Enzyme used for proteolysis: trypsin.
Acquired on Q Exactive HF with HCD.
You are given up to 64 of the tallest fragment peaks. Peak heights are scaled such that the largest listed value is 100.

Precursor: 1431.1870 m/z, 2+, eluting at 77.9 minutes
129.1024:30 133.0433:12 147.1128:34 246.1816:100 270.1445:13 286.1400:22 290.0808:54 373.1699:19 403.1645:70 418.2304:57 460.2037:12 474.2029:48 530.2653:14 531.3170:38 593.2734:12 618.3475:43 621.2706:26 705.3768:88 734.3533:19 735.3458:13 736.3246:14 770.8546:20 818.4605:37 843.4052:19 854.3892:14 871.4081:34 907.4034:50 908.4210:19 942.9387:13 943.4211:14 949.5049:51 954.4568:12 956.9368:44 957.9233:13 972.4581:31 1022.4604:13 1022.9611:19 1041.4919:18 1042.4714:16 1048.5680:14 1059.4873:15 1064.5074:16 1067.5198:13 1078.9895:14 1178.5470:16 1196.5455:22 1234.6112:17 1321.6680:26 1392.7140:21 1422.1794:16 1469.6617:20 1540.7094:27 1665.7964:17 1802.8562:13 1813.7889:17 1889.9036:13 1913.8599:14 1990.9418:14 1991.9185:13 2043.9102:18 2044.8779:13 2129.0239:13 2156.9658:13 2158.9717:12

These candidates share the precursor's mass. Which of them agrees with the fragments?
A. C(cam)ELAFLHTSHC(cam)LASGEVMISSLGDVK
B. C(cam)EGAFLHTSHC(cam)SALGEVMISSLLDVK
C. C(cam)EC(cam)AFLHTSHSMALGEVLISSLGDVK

Choice A (C(cam)ELAFLHTSHC(cam)LASGEVMISSLGDVK).

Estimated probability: 99%
Peak annotations: y1-H2O+ at 129.1024, a1+ at 133.0433, y1+ at 147.1128, y2+ at 246.1816, internal GEV at 286.1400, b2+ at 290.0808, internal SGEV at 373.1699, b3+ at 403.1645, y4+ at 418.2304, b4+ at 474.2029, y5+ at 531.3170, a5+ at 593.2734, y6+ at 618.3475, b5+ at 621.2706, y7+ at 705.3768, b6+ at 734.3533, b13++ at 770.8546, y8+ at 818.4605, b7+ at 871.4081, b16++ at 907.4034, y9+ at 949.5049, b8-H2O+ at 954.4568, b17++ at 956.9368, b8+ at 972.4581, b18++ at 1022.4604, b18++ M+1 at 1022.9611, b9-H2O+ at 1041.4919, y10+ at 1048.5680, b9+ at 1059.4873, y20++ at 1064.5074, b19++ at 1078.9895, b10-H2O+ at 1178.5470, b10+ at 1196.5455, y12+ at 1234.6112, y13+ at 1321.6680, y14+ at 1392.7140, prec-H2O++ at 1422.1794, b12+ at 1469.6617, b13+ at 1540.7094, y16+ at 1665.7964, y17+ at 1802.8562, b16+ at 1813.7889, y18+ at 1889.9036, y19+ at 1990.9418, b18+ at 2043.9102, b19+ at 2156.9658